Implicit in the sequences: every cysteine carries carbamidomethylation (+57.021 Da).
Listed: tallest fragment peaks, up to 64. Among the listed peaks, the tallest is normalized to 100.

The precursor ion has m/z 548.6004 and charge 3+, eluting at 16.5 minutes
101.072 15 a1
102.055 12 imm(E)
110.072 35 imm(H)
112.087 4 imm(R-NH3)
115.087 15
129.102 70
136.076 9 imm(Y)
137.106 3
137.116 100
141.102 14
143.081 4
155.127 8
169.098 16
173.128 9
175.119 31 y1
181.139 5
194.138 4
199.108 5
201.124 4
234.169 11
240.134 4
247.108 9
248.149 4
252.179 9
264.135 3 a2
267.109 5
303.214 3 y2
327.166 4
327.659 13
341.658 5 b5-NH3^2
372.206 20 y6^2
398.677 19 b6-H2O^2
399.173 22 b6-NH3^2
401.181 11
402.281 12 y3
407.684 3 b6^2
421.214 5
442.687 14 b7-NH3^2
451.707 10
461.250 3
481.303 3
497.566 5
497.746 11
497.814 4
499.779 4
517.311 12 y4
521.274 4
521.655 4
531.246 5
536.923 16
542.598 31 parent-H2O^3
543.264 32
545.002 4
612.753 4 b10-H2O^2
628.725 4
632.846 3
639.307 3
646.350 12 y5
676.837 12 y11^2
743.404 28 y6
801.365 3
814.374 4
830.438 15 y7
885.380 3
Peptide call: QYNRHDSPEDVKR, probability 99%
Mods: none; Molecular formula: C68H106N24O24; Theoretical neutral mass: 1642.7812 Da; Precursor mass error: -1.1 ppm; Intensity explained: 41%; Bond coverage: 8 of 12; Measured neutral mass: 1642.779 Da

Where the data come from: The material is from Homo sapiens. Experimental condition: strain: MCF-7; material: cell lysate; method: SILAC, Q Exactive; silac pair: MCF-7 vs MCF-7 control. Fragmentation technique: HCD.